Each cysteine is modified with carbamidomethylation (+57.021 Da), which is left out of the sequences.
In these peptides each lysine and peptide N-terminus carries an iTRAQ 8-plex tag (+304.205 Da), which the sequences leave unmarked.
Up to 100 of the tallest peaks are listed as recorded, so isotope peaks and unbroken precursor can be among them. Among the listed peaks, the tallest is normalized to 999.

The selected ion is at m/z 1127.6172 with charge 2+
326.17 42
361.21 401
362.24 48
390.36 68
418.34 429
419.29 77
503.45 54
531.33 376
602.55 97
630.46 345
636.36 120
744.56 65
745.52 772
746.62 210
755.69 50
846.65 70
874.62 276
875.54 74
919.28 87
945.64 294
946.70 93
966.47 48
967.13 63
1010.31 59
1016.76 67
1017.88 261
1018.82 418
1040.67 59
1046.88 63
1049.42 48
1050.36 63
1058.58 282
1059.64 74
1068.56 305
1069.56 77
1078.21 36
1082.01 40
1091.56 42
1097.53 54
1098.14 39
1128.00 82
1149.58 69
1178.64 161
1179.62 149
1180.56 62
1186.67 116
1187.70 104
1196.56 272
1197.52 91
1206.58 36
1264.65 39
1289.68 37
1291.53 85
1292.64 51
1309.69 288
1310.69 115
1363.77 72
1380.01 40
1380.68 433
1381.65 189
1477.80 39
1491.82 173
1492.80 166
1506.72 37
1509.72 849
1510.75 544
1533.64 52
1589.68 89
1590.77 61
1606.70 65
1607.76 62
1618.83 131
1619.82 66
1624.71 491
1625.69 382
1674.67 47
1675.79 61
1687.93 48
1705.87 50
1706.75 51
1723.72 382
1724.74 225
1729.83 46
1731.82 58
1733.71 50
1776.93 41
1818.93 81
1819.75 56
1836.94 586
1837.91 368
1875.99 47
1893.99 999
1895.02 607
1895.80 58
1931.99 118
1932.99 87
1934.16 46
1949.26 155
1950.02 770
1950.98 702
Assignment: LLVDEAIQKCDGER
Probability: 99%
Modified residues: only the fixed ones; Backbone bonds with an ion: 10 of 13; Protein match: Serine--tRNA ligase, cytoplasmic (Sars1, Q6P799); Residues: 108-121
Labelled peaks: 361.21 [y3]; 362.24 [y3 M+1]; 390.36 [a1]; 418.34 [b1]; 419.29 [b1 M+1]; 503.45 [a2]; 531.33 [b2]; 602.55 [a3]; 630.46 [b3]; 636.36 [y5]; 745.52 [b4]; 746.62 [b4 M+1]; 846.65 [a5]; 874.62 [b5]; 875.54 [b5 M+1]; 919.28 [y13^2]; 945.64 [b6]; 946.70 [b6 M+1]; 1058.58 [b7]; 1059.64 [b7 M+1]; 1068.56 [y6]; 1069.56 [y6 M+1]; 1178.64 [y7-H2O]; 1179.62 [y7-H2O M+1]; 1186.67 [b8]; 1187.70 [b8 M+1]; 1196.56 [y7]; 1197.52 [y7 M+1]; 1309.69 [y8]; 1310.69 [y8 M+1]; 1363.77 [y9-NH3]; 1380.68 [y9]; 1381.65 [y9 M+1]; 1491.82 [y10-H2O]; 1492.80 [y10-H2O M+1]; 1509.72 [y10]; 1510.75 [y10 M+1]; 1606.70 [y11-H2O]; 1618.83 [b9]; 1619.82 [b9 M+1]; 1624.71 [y11]; 1625.69 [y11 M+1]; 1705.87 [y12-H2O]; 1723.72 [y12]; 1724.74 [y12 M+1]; 1818.93 [y13-H2O]; 1819.75 [y13-H2O M+1]; 1836.94 [y13]; 1837.91 [y13 M+1]; 1875.99 [b11-H2O]; 1893.99 [b11]; 1895.02 [b11 M+1]

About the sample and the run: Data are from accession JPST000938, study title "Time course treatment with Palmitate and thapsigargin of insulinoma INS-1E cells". Sample: Rattus rattus. Sample details: material: INS-1E insulinoma cells; strain: INS-1E. Protein digestion was performed with trypsin. Note that the data were acquired on LTQ Orbitrap Velos with CID fragmentation. The fragment scans are low resolution (about ±0.5 m/z).